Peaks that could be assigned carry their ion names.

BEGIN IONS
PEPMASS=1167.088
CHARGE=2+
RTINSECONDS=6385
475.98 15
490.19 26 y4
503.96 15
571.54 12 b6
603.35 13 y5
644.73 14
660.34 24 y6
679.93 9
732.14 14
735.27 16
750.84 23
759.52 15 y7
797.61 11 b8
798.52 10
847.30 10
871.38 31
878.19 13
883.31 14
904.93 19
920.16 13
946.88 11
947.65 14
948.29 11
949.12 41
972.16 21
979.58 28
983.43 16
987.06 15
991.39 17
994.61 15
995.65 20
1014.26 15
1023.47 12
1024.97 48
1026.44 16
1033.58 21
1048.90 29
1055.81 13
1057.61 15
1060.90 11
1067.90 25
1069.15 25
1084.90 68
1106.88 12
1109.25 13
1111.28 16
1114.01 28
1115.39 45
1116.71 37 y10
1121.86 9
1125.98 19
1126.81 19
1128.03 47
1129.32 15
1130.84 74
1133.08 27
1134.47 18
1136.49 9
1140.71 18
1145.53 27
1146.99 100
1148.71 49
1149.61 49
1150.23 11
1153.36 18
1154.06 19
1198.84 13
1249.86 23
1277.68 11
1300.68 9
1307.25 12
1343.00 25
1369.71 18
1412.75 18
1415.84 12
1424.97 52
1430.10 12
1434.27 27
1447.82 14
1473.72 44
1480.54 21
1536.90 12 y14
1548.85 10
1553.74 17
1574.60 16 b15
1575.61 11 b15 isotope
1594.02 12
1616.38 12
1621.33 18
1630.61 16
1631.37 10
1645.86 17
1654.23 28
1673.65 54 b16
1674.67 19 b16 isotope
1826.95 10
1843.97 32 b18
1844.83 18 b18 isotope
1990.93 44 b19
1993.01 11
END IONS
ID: GVDLDALLDMSSEDLVGLFPAR [fairly high, 90%]
Modifications: none
Chemical formula: C102H165N25O35S
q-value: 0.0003
Neutral mass: 2332.161 Da

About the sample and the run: The proteins underwent trypsin digestion. MS2 fragmentation method: CID. Fragment m/z values are accurate only to about 0.5.